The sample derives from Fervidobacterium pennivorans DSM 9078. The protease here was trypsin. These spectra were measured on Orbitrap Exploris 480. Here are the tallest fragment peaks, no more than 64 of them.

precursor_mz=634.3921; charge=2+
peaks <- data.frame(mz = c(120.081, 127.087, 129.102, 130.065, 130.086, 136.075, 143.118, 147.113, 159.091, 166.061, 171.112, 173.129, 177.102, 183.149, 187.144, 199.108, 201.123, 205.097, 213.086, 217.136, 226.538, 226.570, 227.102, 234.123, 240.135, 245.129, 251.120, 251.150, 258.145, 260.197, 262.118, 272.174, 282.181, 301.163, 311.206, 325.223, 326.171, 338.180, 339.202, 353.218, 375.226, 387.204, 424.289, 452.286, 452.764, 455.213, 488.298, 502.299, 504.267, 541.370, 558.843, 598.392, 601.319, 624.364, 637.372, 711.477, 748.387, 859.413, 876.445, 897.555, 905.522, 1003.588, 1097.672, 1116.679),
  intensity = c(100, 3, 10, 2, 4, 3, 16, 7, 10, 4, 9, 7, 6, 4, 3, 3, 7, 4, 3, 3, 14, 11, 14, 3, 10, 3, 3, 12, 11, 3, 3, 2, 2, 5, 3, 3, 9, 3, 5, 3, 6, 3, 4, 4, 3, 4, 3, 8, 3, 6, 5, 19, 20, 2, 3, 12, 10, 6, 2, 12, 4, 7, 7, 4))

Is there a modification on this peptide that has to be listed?
No modification to report.

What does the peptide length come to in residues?
Its length is 12 residues.

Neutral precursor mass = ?
Neutral mass = 2 × (m/z − 1.00728) = 1266.770 Da.

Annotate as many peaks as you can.
y1 147.113, y2 260.197, y5 541.370, y6 598.392, y7 711.477, y8 897.555, y10 1097.672, b2 171.112, b3 258.145, y1-H2O 129.102, y1-NH3 130.086, b3-H2O 240.135, b4-H2O 353.218, a2 143.118, internal PAL 282.181, internal IGPA 339.202, internal SLW 387.204, immonium W 159.091

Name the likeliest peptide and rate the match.
AVSLWIGPALLK (almost certain, 99%)